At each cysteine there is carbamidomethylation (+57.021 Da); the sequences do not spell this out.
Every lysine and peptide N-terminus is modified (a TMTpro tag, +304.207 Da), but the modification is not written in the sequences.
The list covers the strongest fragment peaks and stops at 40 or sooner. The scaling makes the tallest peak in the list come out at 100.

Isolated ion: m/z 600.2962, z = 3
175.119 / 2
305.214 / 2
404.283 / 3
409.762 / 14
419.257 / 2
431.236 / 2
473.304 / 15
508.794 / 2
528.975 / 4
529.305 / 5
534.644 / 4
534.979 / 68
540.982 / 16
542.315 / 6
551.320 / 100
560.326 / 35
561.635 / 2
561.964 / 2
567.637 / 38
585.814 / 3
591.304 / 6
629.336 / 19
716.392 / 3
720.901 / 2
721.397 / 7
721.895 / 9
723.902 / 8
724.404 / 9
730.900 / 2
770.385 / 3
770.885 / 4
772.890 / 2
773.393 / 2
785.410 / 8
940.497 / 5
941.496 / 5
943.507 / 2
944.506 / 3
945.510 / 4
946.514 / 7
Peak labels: 305.21 = whole tag, 409.76 = y4++, 419.26 = b1, 508.79 = y6-H3PO4++, 567.64 = parent-H3PO4+++, 716.39 = b4-H3PO4
Peptide matches:
1. NVS[Phospho]ES[Phospho]PNRK (confidence 0.90)
Mods: phosphorylation on S3 and phosphorylation on S5
Chemical formula: C57[13C]14H123N17[15N]4O28P2
Matched intensity: 14%
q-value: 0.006
From protein: Peptidyl-prolyl cis-trans isomerase G (PPIG, Q13427)
Position in protein: 411-419
Organism: Homo sapiens
Measured neutral mass: 1797.867 Da
Stretches of unproven order: V2-S5, P6-K9

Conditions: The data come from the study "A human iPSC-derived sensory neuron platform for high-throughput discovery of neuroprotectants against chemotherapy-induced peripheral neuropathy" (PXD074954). Sample from Homo sapiens. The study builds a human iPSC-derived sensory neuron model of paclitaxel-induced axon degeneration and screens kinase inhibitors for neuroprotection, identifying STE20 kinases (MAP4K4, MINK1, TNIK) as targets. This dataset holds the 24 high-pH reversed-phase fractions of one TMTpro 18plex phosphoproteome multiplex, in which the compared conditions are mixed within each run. The sample: run type: fraction series; extract: Fe-NTA phosphopeptide enrichment; fraction: 11. Protease: trypsin. Instrument and fragmentation method: Orbitrap Ascend, HCD.